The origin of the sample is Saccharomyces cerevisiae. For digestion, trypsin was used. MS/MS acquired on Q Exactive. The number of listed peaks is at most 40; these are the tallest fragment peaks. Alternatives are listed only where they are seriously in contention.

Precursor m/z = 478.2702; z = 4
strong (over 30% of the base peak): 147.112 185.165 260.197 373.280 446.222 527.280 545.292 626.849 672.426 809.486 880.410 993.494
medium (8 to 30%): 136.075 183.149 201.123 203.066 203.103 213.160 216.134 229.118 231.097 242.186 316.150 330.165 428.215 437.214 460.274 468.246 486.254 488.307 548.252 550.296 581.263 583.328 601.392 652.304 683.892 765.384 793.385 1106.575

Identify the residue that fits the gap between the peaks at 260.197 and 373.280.
The difference is 113.083, which corresponds to leucine or isoleucine (L/I), residue mass 113.084.

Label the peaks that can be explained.
147.112 y1 +K, 260.197 y2 +L, 373.280 y3 +I, 488.307 y4 +D, 601.392 y5 +I, 672.426 y6 +A, 809.486 y7 +H, 583.328 y10^2 +DLQ, 626.849 y11^2 +S, 216.134 b2 +SK, 446.222 b4 +TE, 545.292 b5 +V, 242.186 y2-H2O, 460.274 y8-H2O^2, 428.215 b4-H2O, 527.280 b5-H2O, 185.165 internal VL-CO, 201.123 internal LS, 203.066 internal SD, 203.103 internal TE-CO, 213.160 internal VL, 229.118 internal EV, 231.097 internal TE, 316.150 internal LSD, 330.165 internal TEV, 437.214 internal HAID

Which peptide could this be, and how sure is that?
- SKTEVLSDLQHAIDILK, 99%

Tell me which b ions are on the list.
b2, b4 and b5.

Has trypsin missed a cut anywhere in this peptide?
Cleavage was missed after K2, for a total of 1.